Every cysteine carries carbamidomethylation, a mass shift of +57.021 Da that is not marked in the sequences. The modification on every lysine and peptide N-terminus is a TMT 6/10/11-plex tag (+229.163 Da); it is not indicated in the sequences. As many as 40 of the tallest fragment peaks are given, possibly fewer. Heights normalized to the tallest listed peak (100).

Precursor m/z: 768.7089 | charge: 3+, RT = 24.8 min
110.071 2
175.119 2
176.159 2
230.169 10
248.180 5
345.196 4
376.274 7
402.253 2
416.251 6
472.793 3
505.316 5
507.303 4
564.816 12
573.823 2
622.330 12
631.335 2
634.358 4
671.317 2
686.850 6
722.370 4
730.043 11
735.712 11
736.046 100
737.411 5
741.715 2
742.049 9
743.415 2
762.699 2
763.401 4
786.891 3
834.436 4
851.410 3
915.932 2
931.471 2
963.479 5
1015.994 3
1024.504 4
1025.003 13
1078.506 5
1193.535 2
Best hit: DKEIS[Phospho]DDEAEEEK
Chance of being right: 99%
Mods: phosphorylation on S5
Chemical formula: C85[13C]12H158N18[15N]3O40P
Precursor error: +1.0 ppm
Bond coverage: 11 of 12
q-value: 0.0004
Source protein: Heat shock protein HSP 90-beta (hsp90ab1, O57521)
Position in protein: 221-233
Organism: Danio rerio
Observed mass: 2303.105 Da
Explained peaks:
y1 376.274
y2 505.316
y3 634.358
y4 763.401
y5 834.436
y6 963.479
y7 1078.506
y8 1193.535
b1 345.196
b3++ 416.251
b4++ 472.793
b7++ 671.317
y12-H3PO4++ 931.471
b5-H3PO4++ 507.303
b6-H3PO4++ 564.816
b7-H3PO4++ 622.330
b8-H3PO4++ 686.850
b9-H3PO4++ 722.370
b10-H3PO4++ 786.891
b11-H3PO4++ 851.410
b12-H3PO4++ 915.932
parent-H3PO4+++ 736.046
parent-H2O+++ 762.699
intact tag 230.169

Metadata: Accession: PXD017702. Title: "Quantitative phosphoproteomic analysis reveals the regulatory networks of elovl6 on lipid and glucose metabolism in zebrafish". The specimen is from Danio rerio. Sample details: material: liver; extract: IMAC phosphopeptide enrichment; tmt mix: wild type and elovl6 knockout livers. The digest was prepared with trypsin. MS2 spectra: HCD, acquired on Q Exactive Plus.